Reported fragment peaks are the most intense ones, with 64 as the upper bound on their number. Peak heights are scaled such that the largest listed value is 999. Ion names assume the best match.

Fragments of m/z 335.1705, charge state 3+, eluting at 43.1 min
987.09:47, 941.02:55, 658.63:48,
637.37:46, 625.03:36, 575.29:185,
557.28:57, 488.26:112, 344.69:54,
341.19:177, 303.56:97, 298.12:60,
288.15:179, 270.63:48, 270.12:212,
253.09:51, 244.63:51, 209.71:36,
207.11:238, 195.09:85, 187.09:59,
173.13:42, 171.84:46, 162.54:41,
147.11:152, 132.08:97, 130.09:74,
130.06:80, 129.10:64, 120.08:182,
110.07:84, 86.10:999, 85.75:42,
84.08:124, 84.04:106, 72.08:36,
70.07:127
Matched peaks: 147.11 [y1 +K], 341.19 [y3 +GH], 488.26 [y4 +F], 244.63 [y4²⁺], 575.29 [y5 +S], 288.15 [y5²⁺], 344.69 [y6²⁺ +I], 129.10 [y1-H2O], 130.09 [y1-NH3], 557.28 [y5-H2O], 298.12 [b2-H2O], 195.09 [internal-GH], 84.04 [imm E-H2O], 84.08 [imm K-NH3], 86.10 [imm L/I], 110.07 [imm H], 120.08 [imm F]
Sequences that fit:
#1 EWISFGHK | 0.85
#2 EWLSFGHK | 0.15
Precursor mass error: -2.6 ppm | Intensity explained: 65% | Neutral mass: 1002.490 Da | Order taken from the database: E1-W2, G6-H7

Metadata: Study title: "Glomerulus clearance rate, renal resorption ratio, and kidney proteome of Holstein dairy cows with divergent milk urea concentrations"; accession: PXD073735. Sample source (organism): Bos taurus. Sample details: strain: German Holstein; material: kidney cortex and medulla; medium: total mixed ration, 15% crude protein. Peptides were produced with trypsin as the protease. The spectra were recorded on Q Exactive HF.